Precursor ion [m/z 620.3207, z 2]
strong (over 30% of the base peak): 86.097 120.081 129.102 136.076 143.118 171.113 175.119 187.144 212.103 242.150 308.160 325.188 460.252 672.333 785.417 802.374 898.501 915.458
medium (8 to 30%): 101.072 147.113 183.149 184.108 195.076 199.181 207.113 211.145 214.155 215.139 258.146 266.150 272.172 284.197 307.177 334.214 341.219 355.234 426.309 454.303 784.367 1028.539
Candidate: NPLIESYFTR
Conf.: 0.90
Competing matches: none
Modified residues: none
Elemental formula: C57H86N14O17
Theoretical neutral mass: 1238.6295 Da
Precursor error: -2.2 ppm
Backbone bonds with an ion: 4 of 9
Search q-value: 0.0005
Protein match: Glycogen debranching enzyme (BJF96_g10097, A0A2J8D574)
Residues the ladder does not order: N1-P2, E5-T9
Peak annotations:
86.10: immonium L/I
120.08: immonium F
136.08: immonium Y
175.12: y1
183.15: internal PL-CO
184.11: a2
195.08: b2-NH3
211.15: internal PL
212.10: b2
307.18: b3-H2O
308.16: b3-NH3
325.19: b3
784.37: y6-H2O
802.37: y6
915.46: y7
1028.54: y8

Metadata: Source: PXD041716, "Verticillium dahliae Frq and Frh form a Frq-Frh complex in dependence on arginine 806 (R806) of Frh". In terms of species, the sample is from Verticillium dahliae JR2. Sample details: strain: JR2; material: mycelium; medium: simulated xylem medium (liquid); time: 2 days. The protease used was trypsin. Which instrument and fragmentation? Q Exactive HF and HCD.